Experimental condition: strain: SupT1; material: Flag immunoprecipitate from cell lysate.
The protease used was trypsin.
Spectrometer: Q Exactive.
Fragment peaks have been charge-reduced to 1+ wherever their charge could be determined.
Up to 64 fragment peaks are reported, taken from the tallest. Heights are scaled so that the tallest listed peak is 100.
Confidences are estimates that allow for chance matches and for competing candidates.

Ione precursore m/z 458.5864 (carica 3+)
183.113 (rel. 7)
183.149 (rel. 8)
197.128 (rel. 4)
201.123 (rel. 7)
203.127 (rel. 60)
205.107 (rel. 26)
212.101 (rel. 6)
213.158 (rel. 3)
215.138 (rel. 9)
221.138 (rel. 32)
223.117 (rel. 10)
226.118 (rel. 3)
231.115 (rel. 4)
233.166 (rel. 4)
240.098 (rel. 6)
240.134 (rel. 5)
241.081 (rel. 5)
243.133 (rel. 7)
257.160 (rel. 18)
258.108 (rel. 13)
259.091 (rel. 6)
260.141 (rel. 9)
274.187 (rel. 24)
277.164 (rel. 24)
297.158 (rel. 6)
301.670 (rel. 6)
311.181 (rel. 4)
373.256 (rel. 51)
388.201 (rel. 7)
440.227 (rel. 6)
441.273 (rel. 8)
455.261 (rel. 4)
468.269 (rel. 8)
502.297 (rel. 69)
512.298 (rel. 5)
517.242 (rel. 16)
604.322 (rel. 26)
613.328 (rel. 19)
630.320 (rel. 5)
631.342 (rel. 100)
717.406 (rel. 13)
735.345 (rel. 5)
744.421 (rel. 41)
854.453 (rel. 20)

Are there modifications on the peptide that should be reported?
No modifications to list.

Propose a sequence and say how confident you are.
MKQEILEEVVR 99%

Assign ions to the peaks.
631.34 [y5], 502.30 [y4], 373.26 [y3], 744.42 [y6], 274.19 [y2], 854.45 [b7-18], 613.33 [y5-18], 257.16 [y2-17], 517.24 [b4], 258.11 [int(QE)], 260.14 [b2], 215.14 [int(EI-28)], 388.20 [b3], 243.13 [int(EI)], 240.10 [int(QE-18)], 259.09 [int(EE)], 241.08 [int(EE-18)], 630.32 [b5]

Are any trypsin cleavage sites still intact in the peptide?
Number missed: 1, directly after K2.

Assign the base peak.
m/z 631.342: y5, the last 5 residues (EEVVR), charge 1+.

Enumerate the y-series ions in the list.
y2, y3, y4, y5 and y6.

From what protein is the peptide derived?
Ena/VASP-like protein (EVL, Q9UI08), residues 383 to 393.